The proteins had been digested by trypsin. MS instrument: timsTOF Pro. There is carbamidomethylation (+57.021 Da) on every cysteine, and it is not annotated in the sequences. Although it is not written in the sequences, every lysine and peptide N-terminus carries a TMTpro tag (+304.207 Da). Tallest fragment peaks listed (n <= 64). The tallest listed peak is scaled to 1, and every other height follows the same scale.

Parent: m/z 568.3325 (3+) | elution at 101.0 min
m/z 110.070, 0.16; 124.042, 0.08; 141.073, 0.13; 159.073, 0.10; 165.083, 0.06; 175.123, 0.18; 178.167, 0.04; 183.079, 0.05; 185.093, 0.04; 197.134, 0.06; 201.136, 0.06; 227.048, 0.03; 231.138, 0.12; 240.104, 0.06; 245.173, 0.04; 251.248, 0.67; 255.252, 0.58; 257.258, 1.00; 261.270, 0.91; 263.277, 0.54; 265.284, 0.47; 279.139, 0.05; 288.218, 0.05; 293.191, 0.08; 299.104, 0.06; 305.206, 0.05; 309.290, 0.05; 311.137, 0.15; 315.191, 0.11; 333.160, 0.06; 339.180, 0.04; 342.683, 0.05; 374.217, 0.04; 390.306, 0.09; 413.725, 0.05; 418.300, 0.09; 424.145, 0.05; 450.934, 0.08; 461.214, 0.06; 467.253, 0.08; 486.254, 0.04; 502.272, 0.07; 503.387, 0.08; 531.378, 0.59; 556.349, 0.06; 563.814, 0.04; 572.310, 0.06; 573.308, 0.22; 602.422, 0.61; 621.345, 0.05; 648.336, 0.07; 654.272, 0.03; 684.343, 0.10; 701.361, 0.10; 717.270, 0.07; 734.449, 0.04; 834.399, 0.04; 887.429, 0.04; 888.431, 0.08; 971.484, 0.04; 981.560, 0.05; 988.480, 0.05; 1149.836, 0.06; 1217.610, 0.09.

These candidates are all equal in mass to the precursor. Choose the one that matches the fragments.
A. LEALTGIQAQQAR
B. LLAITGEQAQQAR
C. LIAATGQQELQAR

Option B. Matching b and y ions: 5 for A, 9 for B and 4 for C.

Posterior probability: 0.99
What each peak is:
- b3, 602.422
- b2, 531.378
- y5, 573.308
- y6-NH3, 684.343
- y6, 701.361
- a1, 390.306
- b1, 418.300
- a2, 503.387
- y4, 502.272
- y9, 988.480
- y3, 374.217
- y8, 887.429